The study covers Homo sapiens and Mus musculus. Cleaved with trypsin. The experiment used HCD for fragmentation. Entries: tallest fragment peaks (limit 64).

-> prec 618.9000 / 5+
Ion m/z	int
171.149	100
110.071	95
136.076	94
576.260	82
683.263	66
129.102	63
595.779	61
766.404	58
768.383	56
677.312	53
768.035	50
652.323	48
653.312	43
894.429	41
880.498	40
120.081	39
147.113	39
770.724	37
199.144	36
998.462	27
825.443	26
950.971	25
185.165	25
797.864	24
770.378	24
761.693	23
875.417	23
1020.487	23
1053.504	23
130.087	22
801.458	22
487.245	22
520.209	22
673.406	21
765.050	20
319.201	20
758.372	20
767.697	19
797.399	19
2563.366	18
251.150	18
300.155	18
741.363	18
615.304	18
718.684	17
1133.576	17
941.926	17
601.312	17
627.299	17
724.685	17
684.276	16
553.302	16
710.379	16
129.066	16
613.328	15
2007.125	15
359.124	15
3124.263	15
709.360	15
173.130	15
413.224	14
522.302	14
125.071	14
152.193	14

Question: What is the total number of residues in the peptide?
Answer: Residue count: 27.

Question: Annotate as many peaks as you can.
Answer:
m/z 147.11: y1
m/z 576.26: y5
m/z 677.31: y6
m/z 1020.49: y9
m/z 1133.58: y10
m/z 894.43: y16++
m/z 950.97: y17++
m/z 770.38: y21+++
m/z 520.21: b4
m/z 683.26: b5
m/z 1053.50: b9
m/z 595.78: b10++
m/z 652.32: b11++
m/z 875.42: b15++
m/z 653.31: b17+++
m/z 724.69: b19+++
m/z 767.70: b20+++
m/z 129.10: y1-H2O
m/z 130.09: y1-NH3
m/z 627.30: y11-NH3++
m/z 615.30: precursor-H2O^5
m/z 251.15: internal LH
m/z 359.12: internal DDQ
m/z 110.07: Imm-H
m/z 120.08: Imm-F
m/z 136.08: Imm-Y
m/z 768.04: b20+++ 13C

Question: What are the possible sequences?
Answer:
* KM[Oxidation]DEYVASLHLPSFDAHLTELTDDQAK | secure